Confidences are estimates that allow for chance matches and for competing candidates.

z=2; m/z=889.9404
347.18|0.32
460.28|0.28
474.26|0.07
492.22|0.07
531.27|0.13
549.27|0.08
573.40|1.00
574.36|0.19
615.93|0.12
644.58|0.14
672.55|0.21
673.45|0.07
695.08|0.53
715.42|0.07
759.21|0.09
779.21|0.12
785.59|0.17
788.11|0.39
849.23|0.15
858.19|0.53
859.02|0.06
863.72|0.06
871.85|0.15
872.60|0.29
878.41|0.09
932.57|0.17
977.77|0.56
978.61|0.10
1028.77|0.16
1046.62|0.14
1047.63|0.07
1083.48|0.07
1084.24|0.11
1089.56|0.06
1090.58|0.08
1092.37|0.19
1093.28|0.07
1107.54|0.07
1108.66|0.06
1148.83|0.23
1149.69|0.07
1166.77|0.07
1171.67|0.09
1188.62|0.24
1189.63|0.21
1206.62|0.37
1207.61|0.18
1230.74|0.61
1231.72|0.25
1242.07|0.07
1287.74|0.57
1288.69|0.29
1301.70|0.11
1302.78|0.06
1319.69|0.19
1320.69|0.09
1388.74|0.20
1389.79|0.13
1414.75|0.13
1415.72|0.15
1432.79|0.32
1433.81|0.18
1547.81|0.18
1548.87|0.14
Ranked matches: {"GFGETGPSNM(ox)LVLIDGR": "confident, 99%"}
Chemical formula: C76H123N21O26S | Precursor error: -0.4 ppm | Cleavages seen: 12 of 16 | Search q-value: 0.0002 | Precursor neutral mass: 1777.866 Da
Peaks accounted for:
| m/z | ion |
|---|---|
| 347.18 | y3 |
| 460.28 | y4 |
| 474.26 | b5-H2O |
| 492.22 | b5 |
| 531.27 | b6-H2O |
| 549.27 | b6 |
| 573.40 | y5 |
| 574.36 | y5 M+1 |
| 615.93 | y11(2+) |
| 644.58 | y12(2+) |
| 672.55 | y6 |
| 673.45 | y6 M+1 |
| 695.08 | y13(2+) |
| 715.42 | b8-H2O |
| 785.59 | y7 |
| 788.11 | y15(2+) |
| 932.57 | y8 |
| 1046.62 | y9 |
| 1047.63 | y9 M+1 |
| 1089.56 | b11-H2O |
| 1090.58 | b11-NH3 |
| 1107.54 | b11 |
| 1188.62 | b12-H2O |
| 1189.63 | b12-H2O M+1 |
| 1206.62 | b12 |
| 1207.61 | b12 M+1 |
| 1230.74 | y11 |
| 1231.72 | y11 M+1 |
| 1287.74 | y12 |
| 1288.69 | y12 M+1 |
| 1301.70 | b13-H2O |
| 1319.69 | b13 |
| 1320.69 | b13 M+1 |
| 1388.74 | y13 |
| 1389.79 | y13 M+1 |
| 1414.75 | b14-H2O |
| 1415.72 | b14-NH3 |
| 1432.79 | b14 |
| 1433.81 | b14 M+1 |
| 1547.81 | b15 |
| 1548.87 | b15 M+1 |

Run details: Conditions of this sample: run type: fraction series; organism: Methanosaeta and Candidatus Velamenicoccus archaeovorus (enrichment culture); material: cells; medium: methanogenic medium with limonene as carbon source; extract: 10 000 S pellet (10kS cells); fraction: gel slice 04. Protein cleavage by trypsin. Spectra were recorded on LTQ Orbitrap Velos using CID fragmentation. Fragments were measured at unit resolution, so match them within 0.5 m/z.